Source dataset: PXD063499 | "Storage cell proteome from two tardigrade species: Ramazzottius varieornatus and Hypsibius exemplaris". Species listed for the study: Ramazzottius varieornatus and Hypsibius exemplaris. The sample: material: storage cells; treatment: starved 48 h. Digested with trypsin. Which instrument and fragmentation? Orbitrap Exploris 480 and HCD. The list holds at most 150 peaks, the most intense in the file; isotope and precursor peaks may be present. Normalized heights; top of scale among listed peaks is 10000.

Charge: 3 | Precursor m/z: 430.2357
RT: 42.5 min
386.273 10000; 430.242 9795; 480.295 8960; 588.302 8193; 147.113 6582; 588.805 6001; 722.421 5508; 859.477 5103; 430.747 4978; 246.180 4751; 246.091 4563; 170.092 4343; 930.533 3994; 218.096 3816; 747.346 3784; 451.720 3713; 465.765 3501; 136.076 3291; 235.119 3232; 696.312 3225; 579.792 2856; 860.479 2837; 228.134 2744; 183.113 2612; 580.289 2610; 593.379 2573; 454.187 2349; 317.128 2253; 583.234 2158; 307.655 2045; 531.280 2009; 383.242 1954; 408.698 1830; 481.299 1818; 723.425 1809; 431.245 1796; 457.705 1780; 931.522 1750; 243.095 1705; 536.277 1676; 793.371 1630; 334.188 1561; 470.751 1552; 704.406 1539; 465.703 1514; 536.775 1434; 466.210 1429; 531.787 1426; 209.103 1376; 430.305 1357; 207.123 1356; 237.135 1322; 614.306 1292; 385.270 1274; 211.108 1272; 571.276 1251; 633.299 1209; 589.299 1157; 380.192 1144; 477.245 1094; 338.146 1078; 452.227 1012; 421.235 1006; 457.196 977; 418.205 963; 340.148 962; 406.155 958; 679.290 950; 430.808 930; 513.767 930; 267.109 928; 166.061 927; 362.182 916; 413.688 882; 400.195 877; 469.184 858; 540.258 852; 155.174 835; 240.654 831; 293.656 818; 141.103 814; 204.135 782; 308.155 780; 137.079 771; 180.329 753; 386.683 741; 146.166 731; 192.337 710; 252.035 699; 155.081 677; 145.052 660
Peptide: INMAHELPHVK
Conf.: fairly confident
Runners-up: none
Modifications: none; Chemical formula: C57H93N17O15S; Precursor error: +7.4 ppm; Bond coverage: 10 of 10; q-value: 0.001; Protein: Vitellogenin (RvY_01073-1, A0A1D1UL42); Protein's organism: Ramazzottius varieornatus; Neutral mass: 1287.685 Da; Residues whose order the peaks leave open: none
Ion assignments: y(4) at 480.295, y(10)(2+) at 588.302, y(1) at 147.113, y(10)(2+) M+1 at 588.805, y(6) at 722.421, y(7) at 859.477, y(2) at 246.180, internal NM at 246.091, y(8) at 930.533, internal NM-CO at 218.096, y(8)(2+) at 465.765, internal PH at 235.119, b(6) at 696.312, y(10)-NH3(2+) at 579.792, y(7) M+1 at 860.479, b(2) at 228.134, y(10)-NH3(2+) M+1 at 580.289, y(5) at 593.379, internal NMAH at 454.187, internal NMA at 317.128, y(9)(2+) at 531.280, y(3) at 383.242, y(4) M+1 at 481.299, y(6) M+1 at 723.425, internal PHV at 334.188, y(6)-H2O at 704.406, y(9)(2+) M+1 at 531.787, internal AH at 209.103, internal PH-CO at 207.123, internal HV at 237.135, b(2)-NH3 at 211.108, internal HEL at 380.192, internal HELP at 477.245, internal AHE at 338.146, y(7)-H2O(2+) at 421.235, b(6)-NH3(2+) at 340.148, b(6)-NH3 at 679.290, internal HE at 267.109, internal HEL-H2O at 362.182, internal MAHE at 469.184, y(4)(2+) at 240.654